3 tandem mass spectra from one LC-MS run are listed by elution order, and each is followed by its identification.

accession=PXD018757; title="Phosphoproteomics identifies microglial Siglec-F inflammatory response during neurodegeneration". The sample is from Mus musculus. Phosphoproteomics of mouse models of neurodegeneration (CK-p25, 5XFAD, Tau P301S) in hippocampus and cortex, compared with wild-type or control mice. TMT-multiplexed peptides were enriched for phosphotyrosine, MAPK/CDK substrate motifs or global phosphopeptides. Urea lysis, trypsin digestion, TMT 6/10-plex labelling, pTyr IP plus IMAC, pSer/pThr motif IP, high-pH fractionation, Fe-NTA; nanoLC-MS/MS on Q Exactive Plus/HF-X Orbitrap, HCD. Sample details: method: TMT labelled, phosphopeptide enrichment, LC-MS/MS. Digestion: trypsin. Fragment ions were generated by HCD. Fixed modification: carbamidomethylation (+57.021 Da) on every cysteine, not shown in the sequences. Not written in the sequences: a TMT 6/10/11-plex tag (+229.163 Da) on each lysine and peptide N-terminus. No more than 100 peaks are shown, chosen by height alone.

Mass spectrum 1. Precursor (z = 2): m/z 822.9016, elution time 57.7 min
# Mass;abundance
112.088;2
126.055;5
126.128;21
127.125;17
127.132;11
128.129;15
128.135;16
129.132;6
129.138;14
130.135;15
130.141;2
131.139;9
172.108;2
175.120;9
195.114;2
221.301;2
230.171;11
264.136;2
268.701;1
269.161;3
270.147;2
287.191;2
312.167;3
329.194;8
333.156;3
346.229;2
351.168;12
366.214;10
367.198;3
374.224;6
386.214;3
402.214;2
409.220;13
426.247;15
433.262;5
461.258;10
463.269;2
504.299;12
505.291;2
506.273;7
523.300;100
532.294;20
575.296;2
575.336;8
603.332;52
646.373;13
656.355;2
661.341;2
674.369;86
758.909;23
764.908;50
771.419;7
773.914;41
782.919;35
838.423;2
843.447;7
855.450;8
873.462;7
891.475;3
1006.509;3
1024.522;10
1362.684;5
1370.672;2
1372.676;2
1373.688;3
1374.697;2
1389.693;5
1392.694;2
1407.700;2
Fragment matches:
175.120 y1
329.194 y3
426.247 y4
523.300 y5
287.191 b1
374.224 b2
461.258 b3
532.294 b4
603.332 b5
674.369 b6
771.419 b7
312.167 y3-NH3
409.220 y4-NH3
506.273 y5-NH3
873.462 y9-H3PO4
656.355 b6-H2O
1024.522 b10-H3PO4
346.229 a2
433.262 a3
504.299 a4
575.336 a5
646.373 a6
773.914 p-H3PO4^2
195.114 internal PP
112.088 immonium R-NH3
230.171 whole tag
126.128 tag reporter
127.125 tag reporter
127.132 tag reporter
128.129 tag reporter
128.135 tag reporter
129.132 tag reporter
129.138 tag reporter
130.135 tag reporter
130.141 tag reporter
131.139 tag reporter
Rank 1: GSSAAAPPSS[+79.9663]PPPGR
ID confidence: 85%
Competing matches: GSSAAAPPS[+79.9663]SPPPGR [10%]
The doubt is over which residue is modified.
Molecular formula: C64[13C]4H111N19[15N]O25P
Calculated mass: 1643.7871 Da
Order taken from the database: P8-S10, P13-G14

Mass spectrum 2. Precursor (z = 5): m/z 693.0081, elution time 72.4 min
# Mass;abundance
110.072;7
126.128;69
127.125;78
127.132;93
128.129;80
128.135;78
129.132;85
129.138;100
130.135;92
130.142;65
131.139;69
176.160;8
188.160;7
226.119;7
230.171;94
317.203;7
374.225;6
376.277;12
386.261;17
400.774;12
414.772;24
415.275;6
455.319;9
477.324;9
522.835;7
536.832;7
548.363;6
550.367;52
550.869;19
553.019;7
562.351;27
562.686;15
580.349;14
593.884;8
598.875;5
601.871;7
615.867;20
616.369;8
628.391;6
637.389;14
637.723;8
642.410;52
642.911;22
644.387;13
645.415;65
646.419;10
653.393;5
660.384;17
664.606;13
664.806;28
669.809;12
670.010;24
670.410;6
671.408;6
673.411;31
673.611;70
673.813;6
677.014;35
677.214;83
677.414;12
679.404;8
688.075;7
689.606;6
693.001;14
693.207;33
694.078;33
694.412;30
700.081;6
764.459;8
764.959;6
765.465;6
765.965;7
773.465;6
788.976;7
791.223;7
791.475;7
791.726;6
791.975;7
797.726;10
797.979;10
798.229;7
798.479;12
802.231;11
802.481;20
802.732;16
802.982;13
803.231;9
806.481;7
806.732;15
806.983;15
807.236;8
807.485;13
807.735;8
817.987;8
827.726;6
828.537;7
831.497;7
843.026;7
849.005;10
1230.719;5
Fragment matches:
376.277 y1
477.324 y2
548.363 y3
645.415 y4
550.367 y6^2
593.884 y7^2
642.410 y8^2
317.203 b1
374.225 b2
828.537 b4
414.772 b4^2
536.832 b6^2
580.349 b7^2
1230.719 b8
615.867 b8^2
843.026 b10^2
562.351 b10^3
637.389 b12^3
791.475 y11-H3PO4^2
673.411 p-H3PO4^5
689.606 p-NH3^5
693.001 p^5
230.171 whole tag
126.128 tag reporter
127.125 tag reporter
127.132 tag reporter
128.129 tag reporter
128.135 tag reporter
129.132 tag reporter
129.138 tag reporter
130.135 tag reporter
130.142 tag reporter
131.139 tag reporter
415.275 b4^2 M+1
550.869 y6^2 M+1
562.686 b10^3 M+1
616.369 b8^2 M+1
637.723 b12^3 M+1
642.911 y8^2 M+1
646.419 y4 M+1
673.611 p-H3PO4^5 M+1
673.813 p-H3PO4^5 M+2
693.207 p^5 M+1
791.975 y11-H3PO4^2 M+1
Rank 1: SGPKPFSAPKPQTS[+79.9663]PSPKPATK
ID confidence: 85%
Competing matches: SGPKPFSAPKPQTSPS[+79.9663]PKPATK [10%]
The doubt is over which residue is modified.
Molecular formula: C141[13C]20H264N32[15N]5O43P
Calculated mass: 3459.9869 Da
Order taken from the database: P3-K4, P5-F6, P9-K10, P11-Q12, T13-S14, P17-K18

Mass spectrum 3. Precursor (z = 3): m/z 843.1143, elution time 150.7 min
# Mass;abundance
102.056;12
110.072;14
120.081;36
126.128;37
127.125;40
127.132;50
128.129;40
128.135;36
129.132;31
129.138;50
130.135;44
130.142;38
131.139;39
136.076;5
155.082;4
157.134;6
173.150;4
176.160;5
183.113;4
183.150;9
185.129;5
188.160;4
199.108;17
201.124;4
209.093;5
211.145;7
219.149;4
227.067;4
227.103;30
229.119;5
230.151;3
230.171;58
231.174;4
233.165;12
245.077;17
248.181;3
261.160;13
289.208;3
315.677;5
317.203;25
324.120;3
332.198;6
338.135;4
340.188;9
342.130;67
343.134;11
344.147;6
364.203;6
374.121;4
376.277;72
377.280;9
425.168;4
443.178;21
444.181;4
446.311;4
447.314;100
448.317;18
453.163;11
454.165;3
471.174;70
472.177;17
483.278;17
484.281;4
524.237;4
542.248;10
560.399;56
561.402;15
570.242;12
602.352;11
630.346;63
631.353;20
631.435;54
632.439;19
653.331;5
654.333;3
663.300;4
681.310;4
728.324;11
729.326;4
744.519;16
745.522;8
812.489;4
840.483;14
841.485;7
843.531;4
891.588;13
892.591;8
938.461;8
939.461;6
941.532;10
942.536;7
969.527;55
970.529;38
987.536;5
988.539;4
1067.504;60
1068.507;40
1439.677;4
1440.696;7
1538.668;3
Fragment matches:
376.277 y1
447.314 y2
560.399 y3
631.435 y4
744.519 y5
891.588 y6
317.203 b1
728.324 b4
938.461 b6
1067.504 b7
483.278 b3-H3PO4
630.346 b4-H3PO4
840.483 b6-H3PO4
969.527 b7-H3PO4
289.208 a1
157.134 internal LA-CO
183.150 internal PL-CO
185.129 internal LA
199.108 internal EP-CO
201.124 internal EV-CO
209.093 internal EP-H2O
211.145 internal PL
227.067 internal ED-H2O
227.103 internal EP
229.119 internal EV
233.165 internal FL-CO
245.077 internal ED
261.160 internal FL
324.120 internal PED-H2O
332.198 internal FLA
340.188 internal PLE
342.130 internal PED
344.147 internal DEV
374.121 internal EDE
471.174 internal EPED
570.242 internal PEDEV
681.310 internal PLEPED
102.056 immonium E
120.081 immonium F
230.171 whole tag
126.128 tag reporter
127.125 tag reporter
127.132 tag reporter
128.129 tag reporter
128.135 tag reporter
129.132 tag reporter
129.138 tag reporter
130.135 tag reporter
130.142 tag reporter
131.139 tag reporter
231.174 whole tag M+1
343.134 internal PED M+1
377.280 y1 M+1
448.317 y2 M+1
472.177 internal EPED M+1
484.281 b3-H3PO4 M+1
561.402 y3 M+1
631.353 b4-H3PO4 M+1
632.439 y4 M+1
729.326 b4 M+1
745.522 y5 M+1
841.485 b6-H3PO4 M+1
892.591 y6 M+1
939.461 b6 M+1
970.529 b7-H3PO4 M+1
1068.507 b7 M+1
Rank 1: SPS[+79.9663]FPLEPEDEVFLAIAK
ID confidence: 95%
Molecular formula: C109[13C]8H182N21[15N]2O36P
Calculated mass: 2526.3065 Da
Order taken from the database: P2-F4, P5-L6, P8-V12